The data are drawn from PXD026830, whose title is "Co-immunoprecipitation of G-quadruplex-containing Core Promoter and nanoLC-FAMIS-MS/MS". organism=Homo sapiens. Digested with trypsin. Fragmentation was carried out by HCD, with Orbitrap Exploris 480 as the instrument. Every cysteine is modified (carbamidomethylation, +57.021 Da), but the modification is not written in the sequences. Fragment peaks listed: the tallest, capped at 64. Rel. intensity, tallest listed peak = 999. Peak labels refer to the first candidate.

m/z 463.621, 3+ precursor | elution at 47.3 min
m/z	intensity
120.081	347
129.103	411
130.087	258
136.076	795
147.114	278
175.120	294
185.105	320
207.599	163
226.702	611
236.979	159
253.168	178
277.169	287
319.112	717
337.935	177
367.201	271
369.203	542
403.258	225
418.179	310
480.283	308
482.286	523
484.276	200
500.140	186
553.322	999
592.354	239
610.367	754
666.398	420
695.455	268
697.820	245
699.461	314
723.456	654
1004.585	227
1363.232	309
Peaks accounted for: 175.120: y1, 369.203: y3, 185.105: y3^2, 482.286: y4, 553.322: y5, 277.169: y5^2, 610.367: b6, 723.456: b7, 253.168: b2-NH3, 592.354: b6-H2O, 695.455: a7
Interpretation: LRPGVSILALHGR [very high, 99%]
Modifications: none
Theoretical neutral mass: 1387.8412 Da
Share of listed intensity explained: 42%
Bonds covered: 6 of 12
Protein match: Probable ATP-dependent RNA helicase DDX10 (DDX10, Q13206)
Position in protein: 336-348
Protein's organism: Homo sapiens
Neutral mass: 1387.841 Da